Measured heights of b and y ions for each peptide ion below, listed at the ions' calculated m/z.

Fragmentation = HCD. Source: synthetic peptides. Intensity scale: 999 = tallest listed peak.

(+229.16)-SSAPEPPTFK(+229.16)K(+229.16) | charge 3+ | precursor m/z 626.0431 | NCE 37
m/z 317.202; height 90; id b1
m/z 367.270; height 20; id y2++
m/z 376.276; height 90; id y1
m/z 404.234; height 160; id b2
m/z 440.805; height 40; id y3++
m/z 475.271; height 390; id b3
m/z 491.328; height 30; id y4++
m/z 539.855; height 130; id y5++
m/z 572.324; height 30; id b4
m/z 588.381; height 999; id y6++
m/z 652.903; height 20; id y7++
m/z 701.367; height 400; id b5
m/z 733.534; height 40; id y2
m/z 736.948; height 50; id y9++
m/z 750.927; height 30; id b10++
m/z 780.464; height 30; id y10++
m/z 798.419; height 10; id b6
m/z 880.602; height 30; id y3
m/z 981.650; height 30; id y4
m/z 1078.703; height 80; id y5
m/z 1175.755; height 90; id y6
m/z 1401.851; height 20; id y8

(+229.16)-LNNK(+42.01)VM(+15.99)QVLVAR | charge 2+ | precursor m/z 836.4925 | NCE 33
m/z 175.119; height 879; id y1
m/z 246.156; height 310; id y2
m/z 343.254; height 999; id b1
m/z 345.224; height 180; id y3
m/z 457.297; height 370; id b2
m/z 458.309; height 310; id y4
m/z 494.278; height 150; id b6++
m/z 557.377; height 90; id y5
m/z 558.308; height 240; id b7++
m/z 571.340; height 270; id b3
m/z 607.842; height 280; id b8++
m/z 608.348; height 190; id y10++
m/z 685.436; height 150; id y6
m/z 741.446; height 599; id b4
m/z 832.471; height 90; id y7
m/z 840.514; height 639; id b5
m/z 931.539; height 80; id y8
m/z 987.549; height 100; id b6
m/z 1115.608; height 40; id b7
m/z 1214.677; height 80; id b8
m/z 1215.688; height 110; id y10
m/z 1327.760; height 50; id b9
m/z 1329.731; height 150; id y11
m/z 1426.829; height 50; id b10
m/z 1497.866; height 50; id b11

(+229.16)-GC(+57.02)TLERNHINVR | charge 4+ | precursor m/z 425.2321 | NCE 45
m/z 175.119; height 999; id y1
m/z 274.187; height 160; id y2
m/z 287.192; height 360; id b1
m/z 319.690; height 30; id y5++
m/z 388.230; height 509; id y3
m/z 447.222; height 290; id b2
m/z 473.753; height 160; id b6++
m/z 501.314; height 190; id y4
m/z 519.284; height 30; id y8++
m/z 530.774; height 100; id b7++
m/z 548.270; height 250; id b3
m/z 638.373; height 50; id y5
m/z 661.354; height 110; id b4
m/z 752.416; height 40; id y6
m/z 762.401; height 50; id b11++
m/z 790.397; height 120; id b5
m/z 1060.541; height 40; id b7

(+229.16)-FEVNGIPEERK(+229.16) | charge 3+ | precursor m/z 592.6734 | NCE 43
m/z 266.692; height 270; id y2++
m/z 331.213; height 480; id y3++
m/z 376.276; height 629; id y1
m/z 377.239; height 380; id b1
m/z 444.261; height 230; id y5++
m/z 500.803; height 30; id y6++
m/z 506.281; height 999; id b2
m/z 529.314; height 60; id y7++
m/z 532.377; height 80; id y2
m/z 586.335; height 50; id y8++
m/z 605.350; height 430; id b3
m/z 635.869; height 60; id y9++
m/z 661.419; height 90; id y3
m/z 700.391; height 80; id y10++
m/z 719.393; height 380; id b4
m/z 776.414; height 729; id b5
m/z 790.462; height 20; id y4
m/z 887.515; height 290; id y5
m/z 889.498; height 140; id b6
m/z 1057.620; height 30; id y7
m/z 1115.593; height 30; id b8
m/z 1171.663; height 60; id y8
m/z 1244.636; height 30; id b9
m/z 1270.732; height 20; id y9

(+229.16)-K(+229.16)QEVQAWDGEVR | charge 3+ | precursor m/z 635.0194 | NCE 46
m/z 175.119; height 879; id y1
m/z 274.187; height 999; id y2
m/z 294.218; height 120; id b1++
m/z 358.247; height 170; id b2++
m/z 422.768; height 729; id b3++
m/z 460.251; height 939; id y4
m/z 472.302; height 300; id b4++
m/z 536.332; height 589; id b5++
m/z 571.850; height 180; id b6++
m/z 575.278; height 90; id y5
m/z 587.428; height 110; id b1
m/z 715.487; height 60; id b2
m/z 722.403; height 60; id b8++
m/z 761.358; height 100; id y6
m/z 832.395; height 130; id y7
m/z 844.529; height 120; id b3
m/z 943.598; height 40; id b4
m/z 960.453; height 60; id y8
m/z 1059.522; height 60; id y9
m/z 1188.564; height 30; id y10
m/z 1316.623; height 40; id y11